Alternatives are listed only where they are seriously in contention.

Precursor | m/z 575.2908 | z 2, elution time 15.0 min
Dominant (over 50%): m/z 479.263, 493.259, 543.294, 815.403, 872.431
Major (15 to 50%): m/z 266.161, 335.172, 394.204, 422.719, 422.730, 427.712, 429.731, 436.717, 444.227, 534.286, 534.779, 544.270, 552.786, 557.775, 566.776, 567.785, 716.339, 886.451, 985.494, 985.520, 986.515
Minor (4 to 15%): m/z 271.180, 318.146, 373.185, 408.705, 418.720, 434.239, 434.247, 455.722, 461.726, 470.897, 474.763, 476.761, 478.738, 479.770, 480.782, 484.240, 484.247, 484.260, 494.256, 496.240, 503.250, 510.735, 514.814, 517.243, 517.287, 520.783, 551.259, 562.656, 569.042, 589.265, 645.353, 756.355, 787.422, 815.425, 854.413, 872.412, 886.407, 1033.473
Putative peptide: HKTDSFVGLM[Oxidation]-[Amidated]
Confidence: confident, 99%
Mods: oxidation on M10 and amidation on the C-terminus
Formula: C50H80N14O15S
Calculated mass: 1148.5648 Da
Precursor mass error: +1.9 ppm
Share of listed intensity explained: 45%
Backbone bonds with an ion: 5 of 9
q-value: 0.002
Protein: Protachykinin-1 (Tac1, P41539)
Organism: Mus musculus
Peaks accounted for: 266.161 -> b2; 335.172 -> y3; 427.712 -> b8-H2O^2; 434.247 -> y4; 436.717 -> b8^2; 484.247 -> b9-H2O^2; 493.259 -> b9^2; 543.294 -> precursor-CH4SO^2; 551.259 -> b5-H2O; 566.776 -> precursor-NH3^2; 716.339 -> b6; 815.403 -> b7; 854.413 -> b8-H2O; 872.431 -> b8; 985.520 -> b9; 986.515 -> b9 13C

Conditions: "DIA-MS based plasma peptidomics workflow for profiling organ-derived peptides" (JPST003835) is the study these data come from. Organism: Mus musculus. Sample details: material: cerebellum; extract: endogenous peptide extract. Protease digestion: not performed. The measurements were made on timsTOF HT.